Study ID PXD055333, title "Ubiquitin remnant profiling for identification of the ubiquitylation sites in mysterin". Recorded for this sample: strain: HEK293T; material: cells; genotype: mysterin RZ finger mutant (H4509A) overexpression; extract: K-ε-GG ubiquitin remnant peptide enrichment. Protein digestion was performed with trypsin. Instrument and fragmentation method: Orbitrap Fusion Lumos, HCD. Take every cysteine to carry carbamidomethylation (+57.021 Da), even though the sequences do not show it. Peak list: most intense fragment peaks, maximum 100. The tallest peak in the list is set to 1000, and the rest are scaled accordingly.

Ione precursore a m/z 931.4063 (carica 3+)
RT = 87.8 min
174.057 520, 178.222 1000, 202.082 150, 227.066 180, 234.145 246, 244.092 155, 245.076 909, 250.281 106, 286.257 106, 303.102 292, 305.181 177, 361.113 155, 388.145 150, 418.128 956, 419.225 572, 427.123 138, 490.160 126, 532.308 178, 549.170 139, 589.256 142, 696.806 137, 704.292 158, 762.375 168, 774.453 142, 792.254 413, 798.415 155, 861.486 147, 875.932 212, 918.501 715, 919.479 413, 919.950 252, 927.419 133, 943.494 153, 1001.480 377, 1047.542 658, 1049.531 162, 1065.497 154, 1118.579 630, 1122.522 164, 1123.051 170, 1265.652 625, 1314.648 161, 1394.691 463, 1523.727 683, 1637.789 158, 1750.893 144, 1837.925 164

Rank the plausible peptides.
[Acetyl]-MEDMNEYSNIEEFAEGSK[GG]INASK
Confidence: very high
Could also be: none in contention

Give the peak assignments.
234.145 [y2] | 305.181 [y3] | 419.225 [y4] | 532.308 [y5] | 774.453 [y6] | 861.486 [y7] | 918.501 [y8] | 1047.542 [y9] | 1118.579 [y10] | 1265.652 [y11] | 1394.691 [y12] | 1523.727 [y13] | 762.375 [y13++] | 875.932 [y15++] | 1065.497 [y18++] | 1122.522 [y19++] | 174.057 [b1] | 303.102 [b2] | 418.128 [b3] | 549.170 [b4] | 792.254 [b6] | 202.082 [SN internal] | 227.066 [ED-H2O internal] | 244.092 [NE internal] | 245.076 [ED internal] | 490.160 [EDMN internal]

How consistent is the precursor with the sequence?
Error in ppm: +0.6 (calculated m/z 931.4057).

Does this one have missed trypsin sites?
Count: 0.